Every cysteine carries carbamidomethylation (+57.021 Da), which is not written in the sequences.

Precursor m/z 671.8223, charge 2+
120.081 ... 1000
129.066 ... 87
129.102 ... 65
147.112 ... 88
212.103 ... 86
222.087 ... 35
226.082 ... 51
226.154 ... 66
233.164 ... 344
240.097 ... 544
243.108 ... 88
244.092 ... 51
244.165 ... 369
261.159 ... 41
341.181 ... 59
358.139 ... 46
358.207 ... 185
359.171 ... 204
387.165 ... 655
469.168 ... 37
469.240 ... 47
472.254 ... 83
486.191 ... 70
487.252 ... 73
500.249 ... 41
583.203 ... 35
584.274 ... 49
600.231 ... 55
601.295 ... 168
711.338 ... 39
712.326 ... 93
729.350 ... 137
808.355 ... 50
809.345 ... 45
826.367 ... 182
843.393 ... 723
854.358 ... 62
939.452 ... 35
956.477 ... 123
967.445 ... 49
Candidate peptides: {"(-17.03)-QQFINQNENPK": "99%"}
Modifications: cyclisation to pyroglutamate on the N-terminus
Elemental formula: C58H87N17O20
Theoretical neutral mass: 1341.6313 Da
Matched intensity: 92%
Cleavages seen: 9 of 10
Source protein: Guanine nucleotide-binding protein alpha-1 subunit (gpaA, P16894)
Position in protein: 307-317
Organism: Dictyostelium discoideum
Measured neutral mass: 1341.630 Da
Residues the ladder does not order: Q1-Q2
Marked peaks:
120.081	imm(F)
129.102	y1-H2O+
147.112	y1+
212.103	a2+
222.087	b2-H2O+
226.082	internal NE-H2O
226.154	y2-H2O+
233.164	internal FI-CO
240.097	b2+
243.108	internal NQ
244.092	internal NE
244.165	y2+
261.159	internal FI
341.181	y3-NH3+
358.207	y3+
359.171	a3+
387.165	b3+
469.240	y4-H2O+
472.254	a4+
486.191	internal NQNE
487.252	y4+
500.249	b4+
601.295	y5+
711.338	y6-H2O+
712.326	y6-NH3+
729.350	y6+
826.367	y7-NH3+
843.393	y7+
939.452	y8-NH3+
956.477	y8+

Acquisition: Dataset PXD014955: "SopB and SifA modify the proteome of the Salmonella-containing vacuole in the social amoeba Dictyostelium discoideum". Species listed for the study: Dictyostelium discoideum and Salmonella enterica subsp. enterica serovar Typhimurium str. 14028S. Vacuole-enriched fractions run on NuPAGE 4-12% gel, each lane cut into 10 slices, reduced, alkylated, in-gel trypsin digestion, C18 desalting; nano-LC (EASY-nLC 1000, 15 cm C18, 30 min gradient) on Q Exactive Plus, DDA top-10 HCD. Conditions of this sample: fraction: gel slice 7. Proteins were digested with trypsin. Fragmented by HCD.